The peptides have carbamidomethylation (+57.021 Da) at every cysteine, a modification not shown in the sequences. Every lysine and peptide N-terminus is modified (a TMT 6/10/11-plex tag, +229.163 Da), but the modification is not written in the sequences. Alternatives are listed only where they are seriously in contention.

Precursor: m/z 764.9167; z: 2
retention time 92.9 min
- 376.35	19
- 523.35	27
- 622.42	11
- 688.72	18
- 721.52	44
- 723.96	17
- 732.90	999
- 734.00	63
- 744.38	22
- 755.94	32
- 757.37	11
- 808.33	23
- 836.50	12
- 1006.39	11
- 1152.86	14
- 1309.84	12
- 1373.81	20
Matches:
  M(ox)MGQDVVFK (0.85)
  MM(ox)GQDVVFK (0.05)
Calculated mass: 1527.8195 Da
Mass error: -0.4 ppm
Bonds covered: 5 of 8
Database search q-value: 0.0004
Source protein: CCT-theta (PAPYR_2880, A0ABQ8UNA1)
Protein positions: 11-19
Protein's organism: Paratrimastix pyriformis
Order taken from the database: M1-Q4
Annotation, assuming the first:
- 376.35	19 = y1
- 523.35	27 = y2
- 622.42	11 = y3
- 688.72	18 = none
- 721.52	44 = y4
- 723.96	17 = none
- 732.90	999 = none
- 734.00	63 = none
- 744.38	22 = none
- 755.94	32 = precursor-18^2
- 757.37	11 = none
- 808.33	23 = b5
- 836.50	12 = y5
- 1006.39	11 = none
- 1152.86	14 = none
- 1309.84	12 = none
- 1373.81	20 = none

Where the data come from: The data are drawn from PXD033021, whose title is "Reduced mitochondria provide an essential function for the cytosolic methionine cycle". The analysed material came from Paratrimastix pyriformis. Experimental condition: material: cells; tmt channels: differential centrifugation subcellular fractions (LOPIT). The sample was digested using trypsin. Instrument and fragmentation method: Orbitrap Fusion, CID. MS2 resolution: low (0.5 m/z tolerance).